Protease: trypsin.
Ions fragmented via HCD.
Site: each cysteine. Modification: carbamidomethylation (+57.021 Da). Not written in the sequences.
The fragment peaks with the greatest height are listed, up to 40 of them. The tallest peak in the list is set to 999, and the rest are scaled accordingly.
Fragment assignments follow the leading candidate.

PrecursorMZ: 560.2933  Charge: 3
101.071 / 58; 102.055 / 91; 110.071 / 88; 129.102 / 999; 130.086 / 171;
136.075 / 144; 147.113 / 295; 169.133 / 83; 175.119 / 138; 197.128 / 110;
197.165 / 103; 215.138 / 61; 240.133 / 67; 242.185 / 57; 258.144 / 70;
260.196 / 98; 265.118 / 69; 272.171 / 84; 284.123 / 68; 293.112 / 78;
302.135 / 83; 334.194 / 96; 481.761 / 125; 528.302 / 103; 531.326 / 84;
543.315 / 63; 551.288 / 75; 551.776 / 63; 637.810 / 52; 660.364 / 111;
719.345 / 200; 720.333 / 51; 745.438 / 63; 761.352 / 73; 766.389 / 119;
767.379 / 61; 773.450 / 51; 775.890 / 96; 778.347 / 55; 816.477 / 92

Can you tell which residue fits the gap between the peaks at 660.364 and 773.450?
With a residue mass of 113.084, leucine or isoleucine (L/I) matches the gap of 113.086.

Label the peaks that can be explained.
147.113 = y(1) +K; 531.326 = y(4) +KQQ; 660.364 = y(5) +E; 773.450 = y(6) +L; 637.810 = y(10)^2; 719.345 = y(11)^2 +Y; 775.890 = y(12)^2 +I; 242.185 = b(2) +KI; 778.347 = b(6); 129.102 = y(1)-18; 130.086 = y(1)-17; 258.144 = y(2)-17; 767.379 = y(12)-17^2; 101.071 = imm. Q; 102.055 = imm. E; 136.075 = imm. Y

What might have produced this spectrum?
1. KIYEEDQLEKQQK	almost certain, 99%

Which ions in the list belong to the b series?
b2 and b6.

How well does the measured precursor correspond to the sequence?
Theoretical m/z = 560.2931, thus error = +0.4 ppm.

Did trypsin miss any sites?
No cut occurred after K1 and K10, so the count is 2.